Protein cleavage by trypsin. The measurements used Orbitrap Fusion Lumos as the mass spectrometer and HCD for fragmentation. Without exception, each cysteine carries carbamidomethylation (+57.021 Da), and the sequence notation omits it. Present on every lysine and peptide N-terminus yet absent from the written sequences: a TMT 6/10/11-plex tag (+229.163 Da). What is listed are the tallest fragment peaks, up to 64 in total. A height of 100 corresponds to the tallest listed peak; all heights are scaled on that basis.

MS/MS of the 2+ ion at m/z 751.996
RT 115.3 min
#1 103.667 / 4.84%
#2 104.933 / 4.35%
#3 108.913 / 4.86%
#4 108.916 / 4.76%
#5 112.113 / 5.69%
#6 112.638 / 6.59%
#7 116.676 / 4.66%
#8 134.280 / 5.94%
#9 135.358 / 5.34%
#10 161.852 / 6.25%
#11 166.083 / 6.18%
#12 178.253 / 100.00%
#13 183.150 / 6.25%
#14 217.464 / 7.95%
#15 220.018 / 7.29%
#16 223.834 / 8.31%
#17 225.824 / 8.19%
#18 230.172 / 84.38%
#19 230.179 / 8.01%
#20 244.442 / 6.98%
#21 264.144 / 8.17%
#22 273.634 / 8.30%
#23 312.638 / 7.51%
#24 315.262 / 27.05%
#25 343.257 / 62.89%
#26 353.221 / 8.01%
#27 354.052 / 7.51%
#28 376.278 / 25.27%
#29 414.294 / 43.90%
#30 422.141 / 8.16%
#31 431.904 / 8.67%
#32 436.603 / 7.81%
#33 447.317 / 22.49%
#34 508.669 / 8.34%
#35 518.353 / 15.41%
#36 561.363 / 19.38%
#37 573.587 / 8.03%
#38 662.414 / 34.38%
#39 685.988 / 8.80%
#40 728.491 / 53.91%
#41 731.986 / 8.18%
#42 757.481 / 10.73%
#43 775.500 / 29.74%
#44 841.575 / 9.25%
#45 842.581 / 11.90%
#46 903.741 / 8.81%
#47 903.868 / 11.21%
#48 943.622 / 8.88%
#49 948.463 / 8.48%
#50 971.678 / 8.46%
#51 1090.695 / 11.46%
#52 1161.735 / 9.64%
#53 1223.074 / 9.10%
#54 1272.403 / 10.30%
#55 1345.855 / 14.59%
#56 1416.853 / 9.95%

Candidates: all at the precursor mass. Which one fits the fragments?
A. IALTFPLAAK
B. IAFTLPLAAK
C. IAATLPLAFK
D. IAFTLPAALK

B, that is, IAFTLPLAAK. Looking at matched b and y ions, we get 7 for A, 10 for B, 3 for C and 8 for D.

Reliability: 99%
Fragment assignments: cleaved tag at 230.172, a1 at 315.262, b1 at 343.257, internal-PLAA at 353.221, y1 at 376.278, b2 at 414.294, y2 at 447.317, y3 at 518.353, b3 at 561.363, b4 at 662.414, y5 at 728.491, b5-H2O at 757.481, b5 at 775.500, y6 at 841.575